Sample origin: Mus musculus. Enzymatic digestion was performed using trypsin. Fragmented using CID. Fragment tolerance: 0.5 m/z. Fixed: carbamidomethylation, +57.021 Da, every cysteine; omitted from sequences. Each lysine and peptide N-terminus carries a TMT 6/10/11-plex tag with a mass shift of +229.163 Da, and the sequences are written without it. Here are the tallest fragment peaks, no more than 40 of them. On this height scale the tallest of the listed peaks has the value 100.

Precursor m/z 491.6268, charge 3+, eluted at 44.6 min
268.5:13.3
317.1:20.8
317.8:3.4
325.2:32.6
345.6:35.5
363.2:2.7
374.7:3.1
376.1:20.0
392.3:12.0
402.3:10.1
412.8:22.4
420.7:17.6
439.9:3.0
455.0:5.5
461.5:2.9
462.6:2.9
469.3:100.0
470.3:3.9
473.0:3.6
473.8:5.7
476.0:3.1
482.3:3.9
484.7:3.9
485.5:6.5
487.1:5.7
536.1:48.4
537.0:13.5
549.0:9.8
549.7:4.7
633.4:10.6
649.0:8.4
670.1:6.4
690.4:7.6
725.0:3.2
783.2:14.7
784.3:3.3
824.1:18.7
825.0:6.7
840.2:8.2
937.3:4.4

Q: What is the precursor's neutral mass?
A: 1471.859 Da, i.e. (m/z − 1.00728) × 3.

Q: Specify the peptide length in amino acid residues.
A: 9 residues long.

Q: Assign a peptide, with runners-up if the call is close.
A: QQLAIGPCK (99%)

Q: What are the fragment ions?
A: 268.5 is y2 2+, 317.1 is y3 2+, 345.6 is y4 2+, 376.1 is y1, 392.3 is b5 2+, 402.3 is y5 2+, 420.7 is b6 2+, 469.3 is b7 2+, 536.1 is y2, 537.0 is y2 isotope, 549.0 is b8 2+, 633.4 is y3, 670.1 is b4, 783.2 is b5, 784.3 is b5 isotope, 840.2 is b6, 937.3 is b7

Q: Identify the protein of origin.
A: Arf-GAP with GTPase, ANK repeat and PH domain-containing protein 3 (Agap3, Q8VHH5), residues 291 to 299.